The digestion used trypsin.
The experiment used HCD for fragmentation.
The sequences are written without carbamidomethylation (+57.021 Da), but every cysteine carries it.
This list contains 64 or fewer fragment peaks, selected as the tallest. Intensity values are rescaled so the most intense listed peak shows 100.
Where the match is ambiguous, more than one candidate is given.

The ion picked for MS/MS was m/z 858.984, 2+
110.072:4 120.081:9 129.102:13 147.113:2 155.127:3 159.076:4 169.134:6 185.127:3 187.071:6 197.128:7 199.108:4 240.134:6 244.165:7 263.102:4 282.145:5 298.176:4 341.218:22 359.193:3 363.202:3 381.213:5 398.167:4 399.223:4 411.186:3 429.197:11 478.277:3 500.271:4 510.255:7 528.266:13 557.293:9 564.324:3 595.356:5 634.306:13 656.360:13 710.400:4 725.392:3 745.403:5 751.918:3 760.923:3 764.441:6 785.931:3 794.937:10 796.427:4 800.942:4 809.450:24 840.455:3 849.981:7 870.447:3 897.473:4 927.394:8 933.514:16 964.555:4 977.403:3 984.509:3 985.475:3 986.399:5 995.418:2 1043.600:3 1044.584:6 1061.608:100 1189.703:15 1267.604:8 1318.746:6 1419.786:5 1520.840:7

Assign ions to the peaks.
ion	m/z
y1 +K	147.113
y4 +NFR	564.324
y6 +TV	764.441
y8 +TV	964.555
y9 +P	1061.608
y10 +K	1189.703
y10++	595.356
y11 +E	1318.746
y12 +T	1419.786
y12++	710.400
y13 +T	1520.840
y13++	760.923
y14++ +P	809.450
b2 +VP	197.128
b3 +T	298.176
b4 +T	399.223
b5 +E	528.266
b6 +K	656.360
b14++	785.931
y1-H2O	129.102
y9-H2O	1043.600
y9-NH3	1044.584
y13-H2O++	751.918
y14-NH3++	800.942
b4-H2O	381.213
b5-H2O	510.255
a2	169.134
a5	500.271
precursor-H2O++	849.981
int. PT	199.108
int. TEK	359.193
int. PTTE	429.197
int. PTTEK	557.293
imm(F)	120.081

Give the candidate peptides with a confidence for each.
1) VPTTEKPTVTVNFRK, almost certain

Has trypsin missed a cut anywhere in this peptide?
Yes; the enzyme missed 1, after R14.

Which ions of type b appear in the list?
b2, b3, b4, b5, b6 and b14.